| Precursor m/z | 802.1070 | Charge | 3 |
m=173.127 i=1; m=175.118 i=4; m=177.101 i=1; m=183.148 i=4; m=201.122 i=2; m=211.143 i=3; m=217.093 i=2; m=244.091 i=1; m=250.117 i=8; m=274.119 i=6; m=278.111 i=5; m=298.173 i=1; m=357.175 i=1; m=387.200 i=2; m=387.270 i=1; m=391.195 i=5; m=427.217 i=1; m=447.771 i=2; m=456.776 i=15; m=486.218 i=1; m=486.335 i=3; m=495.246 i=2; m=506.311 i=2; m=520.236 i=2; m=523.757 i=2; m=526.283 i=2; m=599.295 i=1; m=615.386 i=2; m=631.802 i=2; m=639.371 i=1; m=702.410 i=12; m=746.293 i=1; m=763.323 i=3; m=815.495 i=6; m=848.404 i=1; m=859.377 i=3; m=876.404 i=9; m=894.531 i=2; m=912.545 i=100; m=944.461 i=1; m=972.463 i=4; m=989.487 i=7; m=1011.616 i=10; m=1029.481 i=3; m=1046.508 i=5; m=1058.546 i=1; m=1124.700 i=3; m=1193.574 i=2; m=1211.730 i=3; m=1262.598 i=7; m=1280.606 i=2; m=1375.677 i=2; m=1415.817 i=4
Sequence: NYLEDQLLGFSLVPLSEVIVR 99%
Mods: none
Monoisotopic mass: 2403.3050 Da
Precursor error: -2.4 ppm
Matched intensity: 92%
Bond coverage: 16 of 20
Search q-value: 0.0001
Stretches of unproven order: N1-Y2, D5-Q6, S16-E17, I19-V20
Ions assigned: {"173.13": "internal SL-CO", "175.12": "y1+", "183.15": "internal PL-CO", "201.12": "internal SL", "211.14": "internal PL", "244.09": "internal DQ", "250.12": "a2+", "278.11": "b2+", "298.17": "internal PLS", "357.18": "internal DQL", "387.27": "y3+", "391.20": "b3+", "427.22": "internal PLSE", "447.77": "y8-H2O++", "456.78": "y8++", "486.22": "internal LEDQ", "486.34": "y4+", "506.31": "y9++", "520.24": "b4+", "526.28": "internal PLSEV", "639.37": "internal PLSEVI", "702.41": "y6+", "746.29": "b6-NH3+", "763.32": "b6+", "815.50": "y7+", "848.40": "a7+", "859.38": "b7-NH3+", "876.40": "b7+", "894.53": "y8-H2O+", "912.55": "y8+", "972.46": "b8-NH3+", "989.49": "b8+", "1011.62": "y9+", "1029.48": "b9-NH3+", "1046.51": "b9+", "1124.70": "y10+", "1193.57": "b10+", "1211.73": "y11+", "1262.60": "b11-H2O+", "1280.61": "b11+", "1375.68": "b12-H2O+", "1415.82": "y13+"}

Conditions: The origin of the sample is Arabidopsis thaliana. Sample details: strain: PSB-D; material: cell suspension culture. The digesting enzyme was trypsin. Analysis was carried out on Q Exactive.